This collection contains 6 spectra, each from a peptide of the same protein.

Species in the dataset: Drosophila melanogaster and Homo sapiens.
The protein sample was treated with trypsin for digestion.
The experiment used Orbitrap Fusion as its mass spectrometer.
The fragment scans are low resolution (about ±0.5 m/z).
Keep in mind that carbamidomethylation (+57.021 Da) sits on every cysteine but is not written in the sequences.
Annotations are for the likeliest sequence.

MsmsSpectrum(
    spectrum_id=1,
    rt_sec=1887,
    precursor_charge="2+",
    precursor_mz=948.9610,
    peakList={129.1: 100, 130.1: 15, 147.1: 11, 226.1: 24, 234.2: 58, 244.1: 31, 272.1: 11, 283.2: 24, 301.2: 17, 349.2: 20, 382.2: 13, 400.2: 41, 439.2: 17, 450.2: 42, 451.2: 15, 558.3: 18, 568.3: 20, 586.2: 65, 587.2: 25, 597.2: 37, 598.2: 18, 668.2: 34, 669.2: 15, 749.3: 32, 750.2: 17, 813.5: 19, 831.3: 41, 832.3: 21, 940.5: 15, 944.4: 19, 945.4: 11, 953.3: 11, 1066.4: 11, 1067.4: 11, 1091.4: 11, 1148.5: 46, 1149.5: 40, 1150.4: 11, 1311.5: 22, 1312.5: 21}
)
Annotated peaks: y1 +K 147.1; y2 +S 234.2; y3 +D 349.2; y4 +T 450.2; y5 +F 597.2; y6 +A 668.2; y7 +Y 831.3; y8 +I 944.4; y9 +F 1091.4; y10 +G 1148.5; y11 +Y 1311.5; y13^2 +KW 813.5; b3 +VGD 272.1; b4 +K 400.2; b5 +W 586.2; b6 +Y 749.3; b8 +GF 953.3; b9 +I 1066.4; b4-H2O 382.2; b5-H2O 568.3; a2 129.1; a3 244.1; a5 558.3; y4 13C 451.2; b5 13C 587.2; y5 13C 598.2; y6 13C 669.2; b6 13C 750.2; y7 13C 832.3; y8 13C 945.4; y10 13C 1149.5; y11 13C 1312.5
Putative peptide: VGDKWYGFIYAFTDSK
Conf.: very strong

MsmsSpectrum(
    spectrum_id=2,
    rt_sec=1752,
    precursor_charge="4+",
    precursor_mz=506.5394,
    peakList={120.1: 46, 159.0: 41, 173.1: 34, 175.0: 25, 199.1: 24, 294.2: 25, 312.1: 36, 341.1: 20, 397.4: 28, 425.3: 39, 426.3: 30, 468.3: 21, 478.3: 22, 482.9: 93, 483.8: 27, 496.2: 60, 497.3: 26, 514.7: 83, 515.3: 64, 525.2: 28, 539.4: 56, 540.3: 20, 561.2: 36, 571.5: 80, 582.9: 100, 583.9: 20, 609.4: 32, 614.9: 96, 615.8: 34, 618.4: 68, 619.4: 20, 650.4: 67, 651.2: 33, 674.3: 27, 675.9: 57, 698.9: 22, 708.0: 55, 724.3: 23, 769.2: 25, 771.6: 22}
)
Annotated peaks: y1 +R 175.0; y5 525.2; y6^2 +R 341.1; y9^2 +SM(+15.99)L 514.7; y11^2 +SL 614.9; y12^2 +A 650.4; y13^2 +D 708.0; b2 +PT 199.1; b3 +L 312.1; b4 +I 425.3; b5 +A 496.2; b6 +L 609.4; b7 +D 724.3; y13-H2O^2 698.9; b3-H2O 294.2; b5-H2O 478.3; a5 468.3; y10^2 or y16^3 571.5; b5 13C 497.3
Putative peptide: PTLIALDASLSM(+15.99)LRPVPGR
Conf.: very strong

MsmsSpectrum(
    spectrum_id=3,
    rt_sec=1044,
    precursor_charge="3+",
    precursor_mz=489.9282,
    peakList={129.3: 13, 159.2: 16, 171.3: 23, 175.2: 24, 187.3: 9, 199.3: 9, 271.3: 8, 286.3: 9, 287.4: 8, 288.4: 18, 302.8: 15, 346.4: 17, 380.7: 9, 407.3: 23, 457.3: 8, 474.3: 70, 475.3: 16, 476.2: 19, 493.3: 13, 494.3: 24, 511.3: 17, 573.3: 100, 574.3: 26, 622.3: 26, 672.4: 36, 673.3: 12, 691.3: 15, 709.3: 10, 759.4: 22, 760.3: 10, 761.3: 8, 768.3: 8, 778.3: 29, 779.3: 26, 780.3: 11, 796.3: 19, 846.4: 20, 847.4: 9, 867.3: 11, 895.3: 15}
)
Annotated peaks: y1 +R 175.2; y2 +I 288.4; y3 +W 474.3; y4 +V 573.3; y5 +V 672.4; y6 +S 759.4; y6^2 380.7; y7 +S 846.4; b3 +RSY 407.3; b4 +S 494.3; b5 +Q 622.3; b6 +S 709.3; b7 +S 796.3; b8 +V 895.3; b4-H2O 476.2; b6-H2O 691.3; b6-H2O^2 346.4; b7-H2O 778.3; a7 768.3; imm(W) 159.2; y3 13C 475.3; y4 13C 574.3; y5 13C 673.3; y6 13C 760.3; y7 13C 847.4
Putative peptide: RSYSQSSVVWIR
Conf.: very strong

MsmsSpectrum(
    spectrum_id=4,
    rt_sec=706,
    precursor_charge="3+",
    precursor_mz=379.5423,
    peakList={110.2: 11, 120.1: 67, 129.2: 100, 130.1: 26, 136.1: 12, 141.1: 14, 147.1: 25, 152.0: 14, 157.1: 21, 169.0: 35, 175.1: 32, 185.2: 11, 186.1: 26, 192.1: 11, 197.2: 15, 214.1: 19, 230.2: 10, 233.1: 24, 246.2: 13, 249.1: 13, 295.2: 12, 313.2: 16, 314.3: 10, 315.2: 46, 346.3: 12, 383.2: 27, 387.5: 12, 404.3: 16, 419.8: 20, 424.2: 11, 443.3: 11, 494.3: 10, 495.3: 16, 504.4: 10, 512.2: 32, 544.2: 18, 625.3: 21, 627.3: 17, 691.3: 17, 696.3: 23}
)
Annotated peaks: y1 +K 147.1; y3 +PA 315.2; y4 +K 443.3; y6 +M(+15.99)T 691.3; y6^2 346.3; y7^2 +F 419.8; b2 +GQ 186.1; y1-H2O 129.2; b2-NH3 169.0; imm(F) 120.1
Putative peptide: GQLFM(+15.99)TKPAK
Conf.: very strong

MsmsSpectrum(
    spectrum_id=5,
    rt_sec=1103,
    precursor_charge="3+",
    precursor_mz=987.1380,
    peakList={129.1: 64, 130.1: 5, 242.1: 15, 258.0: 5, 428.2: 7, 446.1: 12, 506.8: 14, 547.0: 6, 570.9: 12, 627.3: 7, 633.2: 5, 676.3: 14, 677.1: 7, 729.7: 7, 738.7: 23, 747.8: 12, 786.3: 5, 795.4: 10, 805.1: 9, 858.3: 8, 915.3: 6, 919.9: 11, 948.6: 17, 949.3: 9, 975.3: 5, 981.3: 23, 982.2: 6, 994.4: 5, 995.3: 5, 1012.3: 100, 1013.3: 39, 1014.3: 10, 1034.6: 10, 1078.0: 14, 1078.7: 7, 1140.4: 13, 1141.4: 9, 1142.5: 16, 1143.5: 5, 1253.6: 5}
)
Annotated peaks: y5 633.2; y7 +PQ 858.3; y8 +G 915.3; y9 +P 1012.3; y9^2 506.8; y10 +K 1140.4; y10^2 570.9; y11 +L 1253.6; y11^2 627.3; y19^2 1034.6; y20^2 +S 1078.0; y21^2 +E 1142.5; y25^3 919.9; b4 446.1; b5 +T 547.0; b9 949.3; b14^2 747.8; y1-H2O 129.1; y2-NH3 258.0; y9-H2O 994.4; b4-H2O 428.2; b14-H2O^2 738.7; b15-H2O^2 795.4; b6 or b19-H2O^3 676.3; b7 or y22^3 805.1; y17^2 or y26^3 948.6; precursor-H2O^3 981.3; y9 13C 1013.3; y10 13C 1141.4
Putative peptide: DSKDTEESGDDDVTIVLKPGPQTEQQK
Conf.: very strong

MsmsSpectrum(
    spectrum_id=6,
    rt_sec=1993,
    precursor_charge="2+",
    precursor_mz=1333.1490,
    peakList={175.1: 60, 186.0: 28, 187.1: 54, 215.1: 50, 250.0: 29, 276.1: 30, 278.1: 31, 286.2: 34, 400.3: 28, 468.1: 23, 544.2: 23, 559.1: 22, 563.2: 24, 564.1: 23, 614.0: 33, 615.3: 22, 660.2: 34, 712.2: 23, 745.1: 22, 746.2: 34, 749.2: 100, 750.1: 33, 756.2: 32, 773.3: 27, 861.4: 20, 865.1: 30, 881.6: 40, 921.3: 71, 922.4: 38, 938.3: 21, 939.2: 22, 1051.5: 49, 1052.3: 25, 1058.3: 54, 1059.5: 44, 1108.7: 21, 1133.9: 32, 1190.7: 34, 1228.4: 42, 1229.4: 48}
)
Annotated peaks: y1 +R 175.1; y2 +T 276.1; y5 +YYF 749.2; y7 +GD 921.3; y8 +H 1058.3; y10 +GL 1228.4; y14^2 881.6; y15^2 +N 938.3; y18^2 +YNL 1133.9; y19^2 +N 1190.7; b2 +TL 215.1; b3 +A 286.2; b4 +N 400.3; b5 +Y 563.2; b9 1051.5; b6-NH3 660.2; b7-NH3 773.3; a2 187.1; y5 13C 750.1; y7 13C 922.4; y8 13C 1059.5
Putative peptide: TLANYNLNFICLGLHGDYYFTR
Conf.: very strong

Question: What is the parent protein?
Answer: Integrator complex subunit 14 (IntS14, Q9VPY0, Drosophila melanogaster).

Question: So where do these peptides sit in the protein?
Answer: PTLIALDASLSMLRPVPGR (2-20), TLANYNLNFICLGLHGDYYFTR (144-165), GQLFMTKPAK (181-190), DSKDTEESGDDDVTIVLKPGPQTEQQK (350-376), VGDKWYGFIYAFTDSK (398-413), RSYSQSSVVWIR (460-471).

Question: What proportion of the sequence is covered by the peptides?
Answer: A total of 106 of 587 residues (18%).